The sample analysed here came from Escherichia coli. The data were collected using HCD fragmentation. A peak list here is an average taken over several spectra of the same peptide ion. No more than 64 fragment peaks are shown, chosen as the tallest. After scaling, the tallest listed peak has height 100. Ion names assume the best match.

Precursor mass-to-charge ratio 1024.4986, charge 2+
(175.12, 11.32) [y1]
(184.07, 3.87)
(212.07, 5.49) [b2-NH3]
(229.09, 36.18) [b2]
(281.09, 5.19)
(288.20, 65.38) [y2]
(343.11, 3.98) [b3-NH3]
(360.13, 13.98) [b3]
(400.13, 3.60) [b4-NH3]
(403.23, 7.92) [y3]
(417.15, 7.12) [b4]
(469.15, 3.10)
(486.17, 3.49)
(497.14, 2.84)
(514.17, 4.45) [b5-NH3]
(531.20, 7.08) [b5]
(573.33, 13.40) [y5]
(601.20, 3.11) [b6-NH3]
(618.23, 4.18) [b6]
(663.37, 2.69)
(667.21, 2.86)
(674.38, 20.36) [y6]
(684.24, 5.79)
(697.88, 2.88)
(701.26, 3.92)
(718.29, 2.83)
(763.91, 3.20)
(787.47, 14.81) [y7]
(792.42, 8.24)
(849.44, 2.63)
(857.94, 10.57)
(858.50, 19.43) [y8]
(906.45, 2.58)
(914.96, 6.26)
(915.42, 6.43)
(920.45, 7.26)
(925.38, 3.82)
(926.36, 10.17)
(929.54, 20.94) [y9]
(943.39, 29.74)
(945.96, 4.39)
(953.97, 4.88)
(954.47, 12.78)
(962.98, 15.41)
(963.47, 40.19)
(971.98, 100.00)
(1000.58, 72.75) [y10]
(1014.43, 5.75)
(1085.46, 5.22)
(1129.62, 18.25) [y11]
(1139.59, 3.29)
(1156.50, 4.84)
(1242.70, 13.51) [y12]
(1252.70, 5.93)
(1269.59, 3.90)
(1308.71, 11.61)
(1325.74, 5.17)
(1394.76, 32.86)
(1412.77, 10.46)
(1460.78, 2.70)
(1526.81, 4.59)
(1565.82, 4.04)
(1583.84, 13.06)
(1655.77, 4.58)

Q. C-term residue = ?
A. Arginine, R.

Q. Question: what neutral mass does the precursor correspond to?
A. Taking the proton mass 1.00728 off the m/z and then multiplying by 2 gives 2046.983 Da.

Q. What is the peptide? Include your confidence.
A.
1. NNMGNSM(+57.02)LEAAALTGLDLR	99%